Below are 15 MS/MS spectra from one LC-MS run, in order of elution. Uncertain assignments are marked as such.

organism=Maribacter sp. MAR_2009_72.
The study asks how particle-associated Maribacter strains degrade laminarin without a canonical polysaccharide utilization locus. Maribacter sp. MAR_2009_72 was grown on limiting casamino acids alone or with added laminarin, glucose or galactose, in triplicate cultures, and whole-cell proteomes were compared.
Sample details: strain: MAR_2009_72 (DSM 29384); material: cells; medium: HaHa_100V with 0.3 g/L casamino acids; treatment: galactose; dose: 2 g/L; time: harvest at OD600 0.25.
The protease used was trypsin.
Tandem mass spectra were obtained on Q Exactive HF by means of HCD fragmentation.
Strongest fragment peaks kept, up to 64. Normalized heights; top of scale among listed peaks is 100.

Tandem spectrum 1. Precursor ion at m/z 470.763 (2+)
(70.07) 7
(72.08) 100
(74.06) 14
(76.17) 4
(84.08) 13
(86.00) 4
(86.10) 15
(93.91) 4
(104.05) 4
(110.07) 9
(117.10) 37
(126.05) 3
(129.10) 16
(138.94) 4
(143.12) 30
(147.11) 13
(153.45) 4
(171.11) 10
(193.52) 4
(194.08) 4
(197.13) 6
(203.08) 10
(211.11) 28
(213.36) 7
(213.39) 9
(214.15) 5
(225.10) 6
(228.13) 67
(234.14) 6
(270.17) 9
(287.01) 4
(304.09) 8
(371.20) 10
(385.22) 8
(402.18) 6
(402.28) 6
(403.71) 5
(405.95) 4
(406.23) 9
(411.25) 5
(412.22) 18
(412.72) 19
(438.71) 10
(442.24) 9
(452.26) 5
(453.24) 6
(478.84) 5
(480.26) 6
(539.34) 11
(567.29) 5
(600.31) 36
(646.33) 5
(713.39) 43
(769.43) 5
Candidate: VQLSAAHSK
Est. probability: 99%
Modified residues: none
Formula: C40H69N13O13
Intensity explained: 58%
Order not shown by the fragments: V1-Q2, S4-A5
Matched peaks:
- 72.08: immonium V
- 84.08: immonium K-NH3
- 86.10: immonium L/I
- 110.07: immonium H
- 129.10: y1-H2O
- 147.11: y1
- 211.11: b2-NH3
- 225.10: internal-HS
- 228.13: b2
- 234.14: y2
- 371.20: y3
- 412.22: y8-H2O 2+
- 412.72: y8-NH3 2+
- 442.24: y4
- 600.31: y6
- 713.39: y7

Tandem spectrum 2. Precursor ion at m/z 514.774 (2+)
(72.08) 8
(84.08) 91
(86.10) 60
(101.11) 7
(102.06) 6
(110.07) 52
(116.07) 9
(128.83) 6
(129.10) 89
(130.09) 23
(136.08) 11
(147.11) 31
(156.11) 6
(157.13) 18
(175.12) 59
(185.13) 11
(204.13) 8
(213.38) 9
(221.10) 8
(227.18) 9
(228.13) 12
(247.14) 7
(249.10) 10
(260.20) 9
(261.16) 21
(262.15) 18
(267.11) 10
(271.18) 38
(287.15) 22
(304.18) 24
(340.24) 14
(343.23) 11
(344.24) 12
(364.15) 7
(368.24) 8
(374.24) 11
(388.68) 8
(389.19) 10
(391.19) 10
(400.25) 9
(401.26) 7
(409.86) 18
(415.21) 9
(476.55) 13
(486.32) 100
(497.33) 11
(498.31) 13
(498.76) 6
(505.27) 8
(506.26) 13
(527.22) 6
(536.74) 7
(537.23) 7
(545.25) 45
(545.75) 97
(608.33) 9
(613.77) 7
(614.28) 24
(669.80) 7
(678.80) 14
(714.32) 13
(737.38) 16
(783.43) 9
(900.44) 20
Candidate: KYEAYIGGK
Est. probability: 99%
Modified residues: none
Formula: C48H73N11O14
Intensity explained: 33%
Order not shown by the fragments: A4-Y5
Matched peaks:
- 84.08: immonium K-NH3
- 86.10: immonium L/I
- 101.11: a1
- 102.06: immonium E
- 129.10: y1-H2O
- 130.09: y1-NH3
- 136.08: immonium Y
- 147.11: y1
- 204.13: y2
- 261.16: y3
- 374.24: y4
- 506.26: prec-NH3 2+
- 608.33: y6
- 737.38: y7
- 900.44: y8

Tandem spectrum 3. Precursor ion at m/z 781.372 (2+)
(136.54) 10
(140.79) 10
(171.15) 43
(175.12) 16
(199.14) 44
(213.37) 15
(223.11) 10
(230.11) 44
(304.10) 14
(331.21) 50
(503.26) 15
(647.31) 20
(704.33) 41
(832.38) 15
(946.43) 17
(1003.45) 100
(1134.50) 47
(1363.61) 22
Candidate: VVTQMGNQGGSGDGVR
Est. probability: 99%
Modified residues: none
Formula: C61H104N22O24S
Intensity explained: 89%
Order not shown by the fragments: T3-Q4, G10-S11, G12-D13, G14-V15
Matched peaks:
- 171.15: a2
- 175.12: y1
- 199.14: b2
- 230.11: internal-TQ
- 331.21: y3
- 503.26: y5
- 647.31: y7
- 704.33: y8
- 832.38: y9
- 946.43: y10
- 1003.45: y11
- 1134.50: y12
- 1363.61: y14

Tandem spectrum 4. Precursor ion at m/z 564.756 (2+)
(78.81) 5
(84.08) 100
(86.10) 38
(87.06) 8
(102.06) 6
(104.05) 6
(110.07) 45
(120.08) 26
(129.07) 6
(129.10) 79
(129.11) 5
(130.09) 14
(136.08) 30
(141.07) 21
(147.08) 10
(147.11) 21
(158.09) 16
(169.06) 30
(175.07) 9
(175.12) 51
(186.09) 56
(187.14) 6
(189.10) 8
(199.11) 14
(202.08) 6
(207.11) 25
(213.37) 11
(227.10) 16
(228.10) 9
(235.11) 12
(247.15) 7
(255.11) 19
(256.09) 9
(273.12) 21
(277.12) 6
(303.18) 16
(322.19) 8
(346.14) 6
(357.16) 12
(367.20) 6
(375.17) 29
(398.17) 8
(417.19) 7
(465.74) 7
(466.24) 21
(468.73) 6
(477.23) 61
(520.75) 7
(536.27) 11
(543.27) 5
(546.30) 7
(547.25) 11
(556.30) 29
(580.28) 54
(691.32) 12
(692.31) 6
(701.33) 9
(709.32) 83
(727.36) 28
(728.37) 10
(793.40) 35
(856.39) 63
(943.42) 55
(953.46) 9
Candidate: ANSFENYQR
Est. probability: 99%
Modified residues: none
Formula: C48H69N15O17
Intensity explained: 43%
Order not shown by the fragments: A1-N2
Matched peaks:
- 87.06: immonium N
- 102.06: immonium E
- 120.08: immonium F
- 129.11: immonium R
- 136.08: immonium Y
- 158.09: a2
- 169.06: b2-NH3
- 175.12: y1
- 186.09: b2
- 202.08: internal-NS
- 255.11: b3-H2O
- 256.09: b3-NH3
- 273.12: b3
- 277.12: internal-FE
- 303.18: y2
- 466.24: y3
- 580.28: y4
- 691.32: y5-H2O
- 709.32: y5
- 856.39: y6
- 943.42: y7

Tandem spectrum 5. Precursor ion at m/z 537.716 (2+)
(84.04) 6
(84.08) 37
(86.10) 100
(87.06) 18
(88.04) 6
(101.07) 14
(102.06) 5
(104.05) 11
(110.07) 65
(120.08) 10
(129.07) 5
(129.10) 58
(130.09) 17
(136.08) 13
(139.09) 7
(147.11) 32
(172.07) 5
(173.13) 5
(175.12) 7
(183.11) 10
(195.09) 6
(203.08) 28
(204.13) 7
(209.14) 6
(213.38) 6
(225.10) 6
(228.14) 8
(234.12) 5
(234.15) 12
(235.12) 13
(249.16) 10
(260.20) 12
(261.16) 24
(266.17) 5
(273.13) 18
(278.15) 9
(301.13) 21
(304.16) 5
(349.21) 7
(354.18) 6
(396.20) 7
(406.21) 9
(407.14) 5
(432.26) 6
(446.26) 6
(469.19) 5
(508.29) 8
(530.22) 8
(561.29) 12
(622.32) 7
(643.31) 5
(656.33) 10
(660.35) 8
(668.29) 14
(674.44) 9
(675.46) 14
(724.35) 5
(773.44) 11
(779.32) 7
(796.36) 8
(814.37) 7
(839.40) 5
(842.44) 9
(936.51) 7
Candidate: M(ox)MQMMGAMK
Est. probability: 60%
Other candidates: MM(ox)QMMGAMK (prob. 30%)
Too few site-determining ions to place the modification firmly.
Matched peaks under the best match:
- 84.04: immonium Q-NH3
- 84.08: immonium K-NH3
- 101.07: immonium Q
- 104.05: immonium M
- 129.10: y1-H2O
- 130.09: y1-NH3
- 147.11: y1
- 278.15: y2
- 406.21: y4
- 407.14: b3
- 668.29: y6
- 779.32: y7-NH3
- 796.36: y7

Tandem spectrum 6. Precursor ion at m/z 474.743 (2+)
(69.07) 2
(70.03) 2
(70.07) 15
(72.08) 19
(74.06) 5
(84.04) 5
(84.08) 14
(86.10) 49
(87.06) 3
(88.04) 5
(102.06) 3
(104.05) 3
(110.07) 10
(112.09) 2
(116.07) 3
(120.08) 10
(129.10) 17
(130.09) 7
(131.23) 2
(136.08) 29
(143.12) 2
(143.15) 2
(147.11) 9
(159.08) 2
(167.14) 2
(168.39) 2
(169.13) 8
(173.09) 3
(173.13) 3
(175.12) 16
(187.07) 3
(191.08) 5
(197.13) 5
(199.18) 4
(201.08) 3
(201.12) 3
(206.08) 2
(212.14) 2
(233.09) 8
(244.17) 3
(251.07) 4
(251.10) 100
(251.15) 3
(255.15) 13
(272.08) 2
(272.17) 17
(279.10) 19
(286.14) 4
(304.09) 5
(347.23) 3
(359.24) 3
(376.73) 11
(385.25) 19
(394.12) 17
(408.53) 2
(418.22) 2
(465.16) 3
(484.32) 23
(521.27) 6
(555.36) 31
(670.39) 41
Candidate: DYDAVIPR
Est. probability: 99%
Modified residues: none
Formula: C42H65N11O14
Intensity explained: 69%
Order not shown by the fragments: D1-Y2
Matched peaks:
- 70.07: immonium P
- 72.08: immonium V
- 86.10: immonium L/I
- 88.04: a1
- 112.09: immonium R-NH3
- 136.08: immonium Y
- 159.08: internal-DA-CO
- 175.12: y1
- 187.07: internal-DA
- 251.10: a2
- 255.15: y2-NH3
- 272.17: y2
- 279.10: b2
- 286.14: internal-DAV
- 385.25: y3
- 394.12: b3
- 465.16: b4
- 484.32: y4
- 555.36: y5
- 670.39: y6

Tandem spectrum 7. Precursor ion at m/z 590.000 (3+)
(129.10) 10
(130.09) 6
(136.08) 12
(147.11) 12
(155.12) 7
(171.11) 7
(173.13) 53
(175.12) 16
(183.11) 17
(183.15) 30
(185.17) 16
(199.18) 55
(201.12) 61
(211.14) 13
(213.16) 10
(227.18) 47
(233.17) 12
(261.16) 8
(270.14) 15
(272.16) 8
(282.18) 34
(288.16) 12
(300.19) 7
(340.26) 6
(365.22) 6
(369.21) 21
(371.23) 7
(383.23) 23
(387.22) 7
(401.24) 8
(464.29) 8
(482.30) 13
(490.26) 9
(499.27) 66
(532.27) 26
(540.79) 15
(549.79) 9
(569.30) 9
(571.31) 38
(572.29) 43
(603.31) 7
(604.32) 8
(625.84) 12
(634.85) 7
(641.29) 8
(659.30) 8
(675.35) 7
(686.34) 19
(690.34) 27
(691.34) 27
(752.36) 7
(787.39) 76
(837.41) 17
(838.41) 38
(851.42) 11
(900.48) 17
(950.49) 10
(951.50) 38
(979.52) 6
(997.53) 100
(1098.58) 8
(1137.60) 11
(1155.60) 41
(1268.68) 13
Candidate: LSVTVIGTPITDTSHVK
Est. probability: 99%
Modified residues: none
Formula: C78H134N20O26
Intensity explained: 61%
Order not shown by the fragments: L1-S2, D12-V16
Matched peaks:
- 129.10: y1-H2O
- 130.09: y1-NH3
- 147.11: y1
- 171.11: internal-IG
- 173.13: a2
- 183.11: b2-H2O
- 183.15: internal-PI-CO
- 185.17: internal-VI-CO
- 201.12: b2
- 211.14: internal-PI
- 213.16: internal-VI
- 270.14: internal-SVT-H2O
- 272.16: internal-IGT
- 282.18: b3-H2O
- 288.16: internal-SVT
- 300.19: b3
- 369.21: internal-IGTP
- 371.23: internal-TVIG
- 383.23: b4-H2O
- 387.22: internal-SVTV
- 401.24: b4
- 482.30: b5-H2O
- 490.26: y9-H2O 2+
- 499.27: y9 2+
- 540.79: y10-H2O 2+
- 549.79: y10 2+
- 569.30: y11-H2O 2+
- 625.84: y12-H2O 2+
- 634.85: y12 2+
- 686.34: y6
- 787.39: y7
- 900.48: y8
- 979.52: y9-H2O
- 997.53: y9
- 1098.58: y10
- 1155.60: y11
- 1268.68: y12
Another precursor seems to contribute: LIIFSAPSGSGK, charge 2, m/z 588.84; its peaks: b2 227.18, b3 340.26, y6 532.27, y7 603.31, y8 690.34, y9 837.41, y10 950.49

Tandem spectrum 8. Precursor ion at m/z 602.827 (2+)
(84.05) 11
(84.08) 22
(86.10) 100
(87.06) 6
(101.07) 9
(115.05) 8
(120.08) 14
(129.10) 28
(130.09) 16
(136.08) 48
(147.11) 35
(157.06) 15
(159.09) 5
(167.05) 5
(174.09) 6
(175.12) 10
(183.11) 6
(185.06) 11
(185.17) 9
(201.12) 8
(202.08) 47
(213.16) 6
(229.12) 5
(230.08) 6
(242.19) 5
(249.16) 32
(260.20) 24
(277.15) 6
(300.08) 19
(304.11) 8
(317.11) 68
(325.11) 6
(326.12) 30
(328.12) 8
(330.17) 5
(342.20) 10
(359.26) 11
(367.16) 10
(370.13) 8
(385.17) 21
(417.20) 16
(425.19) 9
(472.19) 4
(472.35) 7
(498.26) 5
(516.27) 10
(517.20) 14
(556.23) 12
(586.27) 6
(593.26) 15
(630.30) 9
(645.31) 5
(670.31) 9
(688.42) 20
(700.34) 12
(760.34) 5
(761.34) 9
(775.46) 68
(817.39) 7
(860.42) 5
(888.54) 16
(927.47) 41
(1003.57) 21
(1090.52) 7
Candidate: SNDLSSELVLK
Est. probability: 99%
Modified residues: none
Formula: C51H89N13O20
Intensity explained: 59%
Order not shown by the fragments: S1-N2, S6-E7
Matched peaks:
- 84.05: immonium E-H2O
- 84.08: immonium K-NH3
- 86.10: immonium L/I
- 87.06: immonium N
- 129.10: y1-H2O
- 130.09: y1-NH3
- 147.11: y1
- 174.09: a2
- 183.11: internal-LS-H2O
- 185.06: b2-NH3
- 185.17: internal-LV-CO
- 201.12: internal-LS
- 202.08: b2
- 213.16: internal-LV
- 229.12: internal-DL
- 230.08: internal-ND
- 242.19: y2-H2O
- 260.20: y2
- 300.08: b3-NH3
- 317.11: b3
- 330.17: internal-SEL
- 342.20: internal-ELV
- 359.26: y3
- 417.20: internal-LSSE
- 472.35: y4
- 688.42: y6
- 775.46: y7
- 888.54: y8
- 1003.57: y9

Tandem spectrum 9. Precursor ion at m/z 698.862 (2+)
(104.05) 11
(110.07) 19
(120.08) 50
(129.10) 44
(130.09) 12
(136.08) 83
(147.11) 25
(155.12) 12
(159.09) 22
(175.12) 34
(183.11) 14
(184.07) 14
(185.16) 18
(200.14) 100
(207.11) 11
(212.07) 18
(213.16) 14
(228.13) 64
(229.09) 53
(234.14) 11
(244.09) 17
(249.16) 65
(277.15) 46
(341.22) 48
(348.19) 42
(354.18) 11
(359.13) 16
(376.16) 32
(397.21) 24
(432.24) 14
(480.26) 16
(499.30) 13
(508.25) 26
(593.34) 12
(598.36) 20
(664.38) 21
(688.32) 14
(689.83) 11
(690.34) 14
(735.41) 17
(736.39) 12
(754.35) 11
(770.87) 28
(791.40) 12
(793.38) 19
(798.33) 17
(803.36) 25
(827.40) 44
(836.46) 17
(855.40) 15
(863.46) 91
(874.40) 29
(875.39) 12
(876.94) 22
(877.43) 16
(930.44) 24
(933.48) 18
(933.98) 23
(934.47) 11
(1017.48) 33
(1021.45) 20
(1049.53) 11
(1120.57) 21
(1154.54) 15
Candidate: YIAWPGQAISYK
Est. probability: 75%
Other candidates: YIAWPGQALSYK (prob. 15%)
Leucine and isoleucine cannot be told apart here.
Matched peaks under the best match:
- 129.10: y1-H2O
- 130.09: y1-NH3
- 136.08: immonium Y
- 147.11: y1
- 159.09: immonium W
- 249.16: a2
- 277.15: b2
- 348.19: b3
- 354.18: internal-PGQA
- 397.21: y3
- 432.24: y8 2+
- 690.34: prec-NH3 2+
- 863.46: y8
- 1049.53: y9
- 1120.57: y10

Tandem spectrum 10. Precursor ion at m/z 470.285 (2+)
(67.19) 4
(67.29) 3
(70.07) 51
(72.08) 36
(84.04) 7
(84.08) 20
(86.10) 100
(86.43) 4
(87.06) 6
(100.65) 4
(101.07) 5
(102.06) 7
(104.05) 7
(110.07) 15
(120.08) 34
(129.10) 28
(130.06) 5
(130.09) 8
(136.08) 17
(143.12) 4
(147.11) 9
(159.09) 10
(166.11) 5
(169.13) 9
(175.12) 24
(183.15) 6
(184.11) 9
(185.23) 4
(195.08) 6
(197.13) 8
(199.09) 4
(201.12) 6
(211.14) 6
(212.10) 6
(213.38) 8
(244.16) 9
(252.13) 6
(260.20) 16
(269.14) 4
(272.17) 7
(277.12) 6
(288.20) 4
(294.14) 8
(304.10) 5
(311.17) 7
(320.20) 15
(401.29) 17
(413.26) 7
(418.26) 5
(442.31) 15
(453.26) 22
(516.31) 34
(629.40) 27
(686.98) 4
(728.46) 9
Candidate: NPVIDLLR
Est. probability: 99%
Modified residues: none
Formula: C42H74N12O12
Intensity explained: 52%
Order not shown by the fragments: none
Matched peaks:
- 70.07: immonium P
- 72.08: immonium V
- 86.10: immonium L/I
- 87.06: a1
- 169.13: internal-PV-CO
- 175.12: y1
- 184.11: a2
- 195.08: b2-NH3
- 197.13: internal-PV
- 212.10: b2
- 288.20: y2
- 294.14: b3-NH3
- 311.17: b3
- 401.29: y3
- 413.26: y7 2+
- 516.31: y4
- 629.40: y5
- 728.46: y6

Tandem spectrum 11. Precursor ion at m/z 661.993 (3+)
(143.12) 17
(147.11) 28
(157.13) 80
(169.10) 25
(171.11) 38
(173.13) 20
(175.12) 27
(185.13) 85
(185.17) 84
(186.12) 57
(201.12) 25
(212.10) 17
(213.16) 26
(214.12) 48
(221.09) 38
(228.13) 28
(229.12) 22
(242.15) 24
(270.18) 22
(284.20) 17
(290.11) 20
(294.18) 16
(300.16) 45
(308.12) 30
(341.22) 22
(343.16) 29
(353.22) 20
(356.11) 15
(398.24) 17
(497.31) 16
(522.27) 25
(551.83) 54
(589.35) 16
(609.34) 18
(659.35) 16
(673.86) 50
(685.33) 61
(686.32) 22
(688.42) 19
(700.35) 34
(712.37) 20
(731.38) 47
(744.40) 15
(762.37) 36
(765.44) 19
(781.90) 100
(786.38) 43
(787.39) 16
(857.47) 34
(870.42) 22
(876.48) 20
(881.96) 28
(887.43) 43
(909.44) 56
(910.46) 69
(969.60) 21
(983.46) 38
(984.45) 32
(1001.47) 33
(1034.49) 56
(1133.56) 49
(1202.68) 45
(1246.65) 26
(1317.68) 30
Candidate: ALVNVEEDINTTYNNFK
Est. probability: 99%
Modified residues: none
Formula: C87H134N22O31
Intensity explained: 27%
Order not shown by the fragments: A1-L2, E6-D8
Matched peaks:
- 147.11: y1
- 157.13: a2
- 185.13: b2
- 284.20: b3
- 294.18: y2
- 343.16: internal-NVE
- 398.24: b4
- 497.31: b5
- 522.27: y4
- 685.33: y5
- 786.38: y6
- 870.42: b8
- 887.43: y7
- 983.46: y8-H2O
- 984.45: y8-NH3
- 1001.47: y8

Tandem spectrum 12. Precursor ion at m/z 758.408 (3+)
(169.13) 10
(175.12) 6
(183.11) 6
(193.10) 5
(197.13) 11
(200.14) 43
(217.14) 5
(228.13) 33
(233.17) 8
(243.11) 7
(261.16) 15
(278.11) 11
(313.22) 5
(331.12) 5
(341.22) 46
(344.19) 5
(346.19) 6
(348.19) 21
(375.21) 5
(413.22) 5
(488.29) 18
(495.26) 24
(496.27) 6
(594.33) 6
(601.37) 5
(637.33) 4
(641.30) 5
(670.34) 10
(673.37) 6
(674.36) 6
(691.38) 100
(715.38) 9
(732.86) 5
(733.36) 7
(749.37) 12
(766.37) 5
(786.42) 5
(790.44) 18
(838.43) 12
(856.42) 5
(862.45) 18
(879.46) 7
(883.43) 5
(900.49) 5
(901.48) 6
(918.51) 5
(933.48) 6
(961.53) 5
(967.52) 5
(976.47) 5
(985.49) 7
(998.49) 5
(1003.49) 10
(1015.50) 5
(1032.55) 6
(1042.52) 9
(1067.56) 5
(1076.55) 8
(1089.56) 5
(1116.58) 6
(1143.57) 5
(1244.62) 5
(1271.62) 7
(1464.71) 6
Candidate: NLLFINQGLNNNQVPVFSNK
Est. probability: 99%
Modified residues: none
Formula: C102H161N29O30
Intensity explained: 60%
Order not shown by the fragments: N1-L2, N6-G8, L9-N11, N19-K20
Matched peaks:
- 169.13: internal-VP-CO
- 197.13: internal-VP
- 200.14: a2
- 228.13: b2
- 243.11: internal-NQ
- 261.16: y2
- 313.22: a3
- 341.22: b3
- 344.19: internal-PVF
- 346.19: y6 2+
- 348.19: y3
- 413.22: internal-INQG
- 488.29: b4
- 495.26: y4
- 594.33: y5
- 601.37: b5
- 673.37: y6-H2O
- 691.38: y6
- 790.44: y7
- 900.49: b8
- 901.48: y8-NH3
- 918.51: y8
- 1032.55: y9
Another precursor seems to contribute: LMTQYLEFVTDR, charge 2, m/z 758.38; its peaks: y1 175.12, y5 637.33, y6 766.37, y7 879.46, y8 1042.52, y10 1271.62

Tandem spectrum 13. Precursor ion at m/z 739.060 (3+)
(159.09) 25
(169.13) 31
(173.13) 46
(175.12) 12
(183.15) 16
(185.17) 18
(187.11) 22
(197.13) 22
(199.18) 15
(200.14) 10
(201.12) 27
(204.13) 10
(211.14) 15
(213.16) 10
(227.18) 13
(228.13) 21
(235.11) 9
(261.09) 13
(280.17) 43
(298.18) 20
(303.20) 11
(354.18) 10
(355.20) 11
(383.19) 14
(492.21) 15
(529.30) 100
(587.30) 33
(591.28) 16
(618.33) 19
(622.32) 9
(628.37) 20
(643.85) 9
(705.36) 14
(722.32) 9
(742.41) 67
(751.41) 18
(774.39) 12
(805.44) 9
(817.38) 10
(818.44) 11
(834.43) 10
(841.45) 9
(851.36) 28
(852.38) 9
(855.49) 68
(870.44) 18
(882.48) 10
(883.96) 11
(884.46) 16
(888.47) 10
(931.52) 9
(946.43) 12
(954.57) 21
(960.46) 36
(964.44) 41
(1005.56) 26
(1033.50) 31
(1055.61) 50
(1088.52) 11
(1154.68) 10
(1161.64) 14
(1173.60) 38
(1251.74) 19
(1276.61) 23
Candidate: FSEQVMEIPVTVINVPEGVK
Est. probability: 99%
Modified residues: none
Formula: C100H163N23O31S
Intensity explained: 43%
Order not shown by the fragments: F1-S2, E3-Q4, P16-E17, G18-K20
Matched peaks:
- 235.11: b2
- 280.17: internal-PVT-H2O
- 298.18: internal-PVT
- 303.20: y3
- 383.19: internal-VPEG
- 492.21: b4
- 529.30: y5
- 591.28: b5
- 628.37: y6
- 722.32: b6
- 742.41: y7
- 851.36: b7
- 855.49: y8
- 946.43: b8-H2O
- 954.57: y9
- 964.44: b8
- 1055.61: y10
- 1154.68: y11
- 1251.74: y12

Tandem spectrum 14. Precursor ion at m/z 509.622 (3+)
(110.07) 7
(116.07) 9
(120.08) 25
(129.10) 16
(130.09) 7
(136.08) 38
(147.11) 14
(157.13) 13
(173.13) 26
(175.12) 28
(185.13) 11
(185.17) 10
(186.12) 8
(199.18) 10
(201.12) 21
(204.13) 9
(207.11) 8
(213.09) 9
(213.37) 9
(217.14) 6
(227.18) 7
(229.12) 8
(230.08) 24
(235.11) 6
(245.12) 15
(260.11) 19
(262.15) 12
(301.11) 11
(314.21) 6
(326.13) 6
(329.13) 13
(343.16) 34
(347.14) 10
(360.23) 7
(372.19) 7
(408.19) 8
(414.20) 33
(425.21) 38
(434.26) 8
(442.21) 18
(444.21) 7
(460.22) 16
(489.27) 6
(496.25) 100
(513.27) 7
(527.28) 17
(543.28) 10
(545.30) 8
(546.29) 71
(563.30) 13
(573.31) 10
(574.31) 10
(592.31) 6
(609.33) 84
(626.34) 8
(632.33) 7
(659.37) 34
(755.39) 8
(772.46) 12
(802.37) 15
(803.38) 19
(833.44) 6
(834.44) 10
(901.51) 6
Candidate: NDLAIVELLGENVK
Est. probability: 99%
Modified residues: none
Formula: C67H115N17O23
Intensity explained: 29%
Order not shown by the fragments: N1-D2, N12-V13
Matched peaks:
- 129.10: y1-H2O
- 130.09: y1-NH3
- 147.11: y1
- 230.08: b2
- 301.11: internal-GEN
- 326.13: b3-NH3
- 343.16: b3
- 360.23: y3
- 414.20: b4
- 489.27: y4
- 527.28: b5
- 546.29: y5
- 659.37: y6
- 755.39: b7
- 772.46: y7
- 901.51: y8
Another precursor seems to contribute: MQSLINDLLAYSR, charge 3, m/z 508.60; its peaks: y1 175.12, b2 260.11, y2 262.15, b3 347.14, y3 425.21, b4 460.22, y4 496.25, b5 573.31, y5 609.33, b7 802.37

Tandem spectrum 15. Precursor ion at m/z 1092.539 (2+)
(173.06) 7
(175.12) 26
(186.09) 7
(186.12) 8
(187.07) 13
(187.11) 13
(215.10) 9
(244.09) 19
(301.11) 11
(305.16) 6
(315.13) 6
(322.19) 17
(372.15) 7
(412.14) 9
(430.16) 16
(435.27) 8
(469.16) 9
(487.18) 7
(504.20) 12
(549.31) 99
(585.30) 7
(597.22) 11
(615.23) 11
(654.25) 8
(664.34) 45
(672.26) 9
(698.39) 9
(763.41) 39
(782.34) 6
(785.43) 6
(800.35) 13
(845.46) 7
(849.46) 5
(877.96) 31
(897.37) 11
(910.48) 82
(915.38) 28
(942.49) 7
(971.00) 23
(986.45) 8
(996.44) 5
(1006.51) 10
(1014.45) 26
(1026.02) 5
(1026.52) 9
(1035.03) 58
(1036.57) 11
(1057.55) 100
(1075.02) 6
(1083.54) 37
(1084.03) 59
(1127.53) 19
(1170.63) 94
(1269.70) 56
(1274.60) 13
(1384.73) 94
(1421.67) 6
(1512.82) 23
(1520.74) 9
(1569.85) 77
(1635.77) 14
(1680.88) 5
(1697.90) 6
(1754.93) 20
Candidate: DGAGEGQGKDVLFFVDNIFR
Est. probability: 99%
Modified residues: none
Formula: C98H146N26O31
Intensity explained: 96%
Order not shown by the fragments: none
Matched peaks:
- 173.06: b2
- 175.12: y1
- 186.09: internal-GQ
- 186.12: internal-GK
- 187.07: internal-GE
- 187.11: internal-DV-CO
- 215.10: internal-DV
- 244.09: b3
- 301.11: b4
- 305.16: y2-NH3
- 315.13: internal-EGQ
- 322.19: y2
- 372.15: internal-GEGQ
- 412.14: b5-H2O
- 430.16: b5
- 435.27: y3
- 469.16: b6-H2O
- 487.18: b6
- 549.31: y4
- 597.22: b7-H2O
- 615.23: b7
- 654.25: b8-H2O
- 664.34: y5
- 672.26: b8
- 763.41: y6
- 782.34: b9-H2O
- 785.43: y13 2+
- 800.35: b9
- 849.46: y14 2+
- 877.96: y15 2+
- 897.37: b10-H2O
- 910.48: y7
- 915.38: b10
- 942.49: y16 2+
- 971.00: y17 2+
- 986.45: a11
- 996.44: b11-H2O
- 1006.51: y18 2+
- 1014.45: b11
- 1026.02: y19-H2O 2+
- 1026.52: y19-NH3 2+
- 1035.03: y19 2+
- 1057.55: y8
- 1083.54: prec-H2O 2+
- 1084.03: prec-NH3 2+
- 1127.53: b12
- 1170.63: y9
- 1269.70: y10
- 1274.60: b13
- 1384.73: y11
- 1421.67: b14
- 1512.82: y12
- 1520.74: b15
- 1569.85: y13
- 1635.77: b16
- 1680.88: y14-NH3
- 1697.90: y14
- 1754.93: y15